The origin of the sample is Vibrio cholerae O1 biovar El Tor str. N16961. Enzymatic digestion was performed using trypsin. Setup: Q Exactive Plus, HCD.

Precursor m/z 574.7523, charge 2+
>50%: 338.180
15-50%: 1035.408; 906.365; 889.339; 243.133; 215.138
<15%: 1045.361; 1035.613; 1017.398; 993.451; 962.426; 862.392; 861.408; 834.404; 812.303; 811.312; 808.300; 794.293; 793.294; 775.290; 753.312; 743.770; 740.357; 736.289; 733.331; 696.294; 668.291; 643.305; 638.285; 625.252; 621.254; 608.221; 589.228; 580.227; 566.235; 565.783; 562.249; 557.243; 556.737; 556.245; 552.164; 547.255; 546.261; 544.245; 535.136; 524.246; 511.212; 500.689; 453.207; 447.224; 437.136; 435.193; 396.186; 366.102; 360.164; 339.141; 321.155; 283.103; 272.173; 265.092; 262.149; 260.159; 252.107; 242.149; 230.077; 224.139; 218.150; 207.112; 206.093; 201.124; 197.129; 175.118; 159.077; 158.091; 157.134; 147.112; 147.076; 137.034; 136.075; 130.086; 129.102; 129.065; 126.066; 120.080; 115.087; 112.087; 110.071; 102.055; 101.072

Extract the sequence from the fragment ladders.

In neutral form, the 2+ precursor at m/z 574.7523 has a mass of 1147.490 Da.

y ions in order from the C-terminus, measured from water plus a proton (19.018):
y1 175.118: +156.100 = R
y2 338.180: +163.062 = Y
y3 453.207: +115.027 = D
y4 524.246: +71.039 = A
y5 638.285: +114.039 = N
y6 753.312: +115.027 = D
y7 906.365: +153.053 = H(+15.99)
y8 1035.408: +129.043 = E
Delta (MH+ - last y): 113.09 = L/I

From the N-terminus, the b series, with one proton (1.007) as its origin:
b2 243.133: +242.126 = a gap consistent with E + L/I, or K + N
b3 396.186: +153.053 = H(+15.99)
b4 511.212: +115.026 = D
b5 625.252: +114.040 = N
b6 696.294: +71.042 = A
b7 811.312: +115.018 = D
From the final b ion to the full peptide (MH+, water subtracted): 319.17 = a gap consistent with R + Y

The peptide comes out as LEH[Oxidation]DNADYR, calculated mass 1147.489 Da. Note that the steps do not separate L from I.

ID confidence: very likely
Explained peaks: 102.055: imm. E; 110.071: imm. H; 112.087: imm. R-NH3; 136.075: imm. Y; 158.091: y1-NH3; 175.118: y1; 215.138: a2; 230.077: internal DN; 243.133: b2; 265.092: internal EH[Oxidation]-H2O; 283.103: internal EH[Oxidation]; 321.155: y2-NH3; 338.180: y2; 396.186: b3; 435.193: y3-H2O; 453.207: y3; 511.212: b4; 524.246: y4; 566.235: precursor-NH3++; 608.221: b5-NH3; 621.254: y5-NH3; 625.252: b5; 638.285: y5; 696.294: b6; 736.289: y6-NH3; 753.312: y6; 794.293: b7-NH3; 811.312: b7; 889.339: y7-NH3; 906.365: y7; 1017.398: y8-H2O; 1035.408: y8